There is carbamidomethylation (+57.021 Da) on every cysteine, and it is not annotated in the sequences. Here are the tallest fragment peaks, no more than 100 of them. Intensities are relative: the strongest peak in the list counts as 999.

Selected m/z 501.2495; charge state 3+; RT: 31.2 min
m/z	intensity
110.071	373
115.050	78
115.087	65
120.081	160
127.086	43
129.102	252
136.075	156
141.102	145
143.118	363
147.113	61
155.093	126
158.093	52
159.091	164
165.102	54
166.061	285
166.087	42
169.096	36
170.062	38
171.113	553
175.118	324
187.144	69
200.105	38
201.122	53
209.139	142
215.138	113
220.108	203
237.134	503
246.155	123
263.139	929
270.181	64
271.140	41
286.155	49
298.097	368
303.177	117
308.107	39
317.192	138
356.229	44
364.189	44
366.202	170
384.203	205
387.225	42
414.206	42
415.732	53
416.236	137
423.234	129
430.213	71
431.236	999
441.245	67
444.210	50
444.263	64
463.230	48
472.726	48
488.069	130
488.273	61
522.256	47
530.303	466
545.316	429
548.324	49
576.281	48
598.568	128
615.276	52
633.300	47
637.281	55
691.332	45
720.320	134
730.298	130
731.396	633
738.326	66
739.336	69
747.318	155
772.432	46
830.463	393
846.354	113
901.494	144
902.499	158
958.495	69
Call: VHFCADK(gg)VNAAR (confidence 99%)
Modified residues: a diglycine remnant of ubiquitin on K7
Elemental formula: C63H100N22O19S
Calculated monoisotopic mass: 1500.7256 Da
Precursor mass error: +0.7 ppm
Matched intensity: 32%
From protein: Low-density lipoprotein receptor-related protein 12 (Lrp12, Q8BUJ9)
Protein positions: 352-363
Stretches of unproven order: V1-H2
Labelled peaks:
* 431.24 = y4+
* 237.13 = b2+
* 530.30 = y5+
* 110.07 = imm H
* 175.12 = y1+
* 384.20 = b3+
* 120.08 = imm F
* 209.14 = a2+
* 317.19 = y3+
* 730.30 = b6+
* 246.16 = y2+
* 958.50 = y8+
* 615.28 = b5+
* 158.09 = y1-NH3+
* 633.30 = y10++
* 772.43 = y6+
* 414.21 = y4-NH3+

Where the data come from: The sample was prepared from Mus musculus. Protease: trypsin. The fragmentation method was HCD, and the measurements were made on Q Exactive.